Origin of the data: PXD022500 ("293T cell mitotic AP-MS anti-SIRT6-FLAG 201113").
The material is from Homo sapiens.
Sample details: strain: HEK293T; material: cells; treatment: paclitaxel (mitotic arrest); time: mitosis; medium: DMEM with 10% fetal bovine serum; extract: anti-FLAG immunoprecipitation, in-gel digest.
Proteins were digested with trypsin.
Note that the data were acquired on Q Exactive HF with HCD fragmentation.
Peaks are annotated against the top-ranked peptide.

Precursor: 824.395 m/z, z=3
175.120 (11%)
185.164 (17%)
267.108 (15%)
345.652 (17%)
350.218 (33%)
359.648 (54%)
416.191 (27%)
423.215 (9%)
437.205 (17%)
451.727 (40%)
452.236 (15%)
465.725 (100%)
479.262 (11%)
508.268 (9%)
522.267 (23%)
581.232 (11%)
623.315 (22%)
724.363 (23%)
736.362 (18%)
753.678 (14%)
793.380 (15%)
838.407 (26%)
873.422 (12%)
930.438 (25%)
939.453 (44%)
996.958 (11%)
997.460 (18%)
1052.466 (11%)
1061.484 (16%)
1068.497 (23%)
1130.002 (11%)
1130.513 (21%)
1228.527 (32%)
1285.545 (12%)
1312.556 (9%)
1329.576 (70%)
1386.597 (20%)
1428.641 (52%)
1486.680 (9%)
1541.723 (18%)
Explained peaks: {"175.120": "y1", "185.164": "a2", "267.108": "HE internal", "350.218": "b3", "465.725": "b8++", "479.262": "b4", "522.267": "b9++", "623.315": "y5", "724.363": "y6", "736.362": "b6", "753.678": "y19+++", "793.380": "b7", "838.407": "y7", "930.438": "b8", "939.453": "y8", "996.958": "y17++", "997.460": "y17++ isotope", "1052.466": "y18-H2O++", "1061.484": "y18++", "1068.497": "y9", "1130.002": "y19++", "1130.513": "y19++ isotope", "1228.527": "y10", "1312.556": "y11-NH3", "1329.576": "y11", "1428.641": "y12", "1541.723": "y13"}
Proposed peptide: VLHEAE[+57.0215]GHIVTC[+57.0215]ETNTGEVYR, weak; else VLHEAEGH[+57.0215]IVTC[+57.0215]ETNTGEVYR, very weak